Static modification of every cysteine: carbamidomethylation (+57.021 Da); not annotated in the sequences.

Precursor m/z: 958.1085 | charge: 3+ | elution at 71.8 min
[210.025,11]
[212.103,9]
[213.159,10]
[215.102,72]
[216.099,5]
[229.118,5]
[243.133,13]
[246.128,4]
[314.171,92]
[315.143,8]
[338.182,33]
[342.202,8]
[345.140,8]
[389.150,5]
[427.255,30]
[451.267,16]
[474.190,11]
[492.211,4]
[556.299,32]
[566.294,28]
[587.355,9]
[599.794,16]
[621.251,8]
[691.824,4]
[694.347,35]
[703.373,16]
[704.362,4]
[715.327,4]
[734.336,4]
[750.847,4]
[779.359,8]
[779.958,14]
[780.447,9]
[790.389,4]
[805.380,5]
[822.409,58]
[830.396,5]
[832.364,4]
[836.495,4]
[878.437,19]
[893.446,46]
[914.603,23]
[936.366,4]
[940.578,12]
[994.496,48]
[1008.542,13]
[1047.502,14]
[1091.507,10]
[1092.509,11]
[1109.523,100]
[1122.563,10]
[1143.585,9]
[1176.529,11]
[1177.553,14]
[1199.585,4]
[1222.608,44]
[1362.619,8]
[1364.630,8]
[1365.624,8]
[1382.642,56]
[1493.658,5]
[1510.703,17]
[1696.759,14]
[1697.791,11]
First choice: DVVIEFSQEEWQCLDTAQQDLYR (prob. 99%)
PTMs: only the fixed ones; Elemental formula: C125H186N32O44S; Calculated monoisotopic mass: 2871.3021 Da; Error: +0.5 ppm; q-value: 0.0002; Protein match: Zinc finger protein 738 (ZNF738, Q8NE65); Location: 39-61; Organism: Homo sapiens; Observed mass: 2871.304 Da; Order taken from the database: D1-V2, Q8-E9, Y22-R23
Peak annotations:
338.182,y2 +YR
451.267,y3 +L
566.294,y4 +D
694.347,y5 +Q
822.409,y6 +Q
893.446,y7 +A
994.496,y8 +T
1109.523,y9 +D
1222.608,y10 +L
1382.642,y11 +C
691.824,y11^2
1510.703,y12 +Q
1696.759,y13 +W
215.102,b2 +DV
314.171,b3 +V
427.255,b4 +I
556.299,b5 +E
703.373,b6 +F
790.389,b7 +S
1047.502,b9 +QE
1176.529,b10 +E
1362.619,b11 +W
805.380,y6-NH3
1091.507,y9-H2O
1092.509,y9-NH3
1364.630,y11-H2O
1365.624,y11-NH3
1493.658,y12-NH3
213.159,internal-VI
216.099,internal-SQ
229.118,internal-LD
243.133,internal-IE
315.143,internal-WQ
342.202,internal-VIE
345.140,internal-SQE
389.150,internal-CLD
492.211,internal-EFSQ

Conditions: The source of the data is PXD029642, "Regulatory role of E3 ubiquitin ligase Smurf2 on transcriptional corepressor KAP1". The sample material stems from Homo sapiens. Sample details: strain: HEK293T; material: cells; genotype: FLAG-KAP1 overexpression. Digested with trypsin. Acquired on Q Exactive with HCD.